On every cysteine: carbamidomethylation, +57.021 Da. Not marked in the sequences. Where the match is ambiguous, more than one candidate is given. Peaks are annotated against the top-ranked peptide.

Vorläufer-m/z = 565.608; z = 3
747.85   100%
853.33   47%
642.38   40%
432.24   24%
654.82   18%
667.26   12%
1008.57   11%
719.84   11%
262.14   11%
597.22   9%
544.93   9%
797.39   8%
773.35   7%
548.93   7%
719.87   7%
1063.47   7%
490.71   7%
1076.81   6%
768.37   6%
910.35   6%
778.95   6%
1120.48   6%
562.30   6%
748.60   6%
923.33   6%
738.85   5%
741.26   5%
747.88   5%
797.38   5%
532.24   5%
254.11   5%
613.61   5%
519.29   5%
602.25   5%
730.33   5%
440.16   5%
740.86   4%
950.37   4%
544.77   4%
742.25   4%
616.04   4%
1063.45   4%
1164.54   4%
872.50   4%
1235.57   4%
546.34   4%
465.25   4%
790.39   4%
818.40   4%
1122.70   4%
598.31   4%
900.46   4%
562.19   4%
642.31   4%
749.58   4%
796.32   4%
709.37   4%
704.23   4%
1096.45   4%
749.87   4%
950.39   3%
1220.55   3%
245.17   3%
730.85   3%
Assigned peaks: 262.14 -> y2; 432.24 -> y4; 642.38 -> y6; 654.82 -> y12^2; 738.85 -> y14-H2O^2; 747.85 -> y14^2; 797.39 -> y15^2
Plausible peptides:
1) TVGEGEDHDIPIGIDK	highly likely, 90%
Calculated monoisotopic mass: 1693.8159 Da; Bonds covered: 6 of 15; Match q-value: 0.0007; From protein: Peptidyl-prolyl cis-trans isomerase FKBP5 (FKBP5, Q13451); Organism: Homo sapiens; Precursor neutral mass: 1693.802 Da; Order not fixed by the main ion series: G3-E4, G5-I10, P11-I12, G13-I14, D15-K16

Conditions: The analysed material came from Homo sapiens. Sample conditions: material: esophagogastric junction tissue. Protease used: trypsin. Data acquired on autoflex.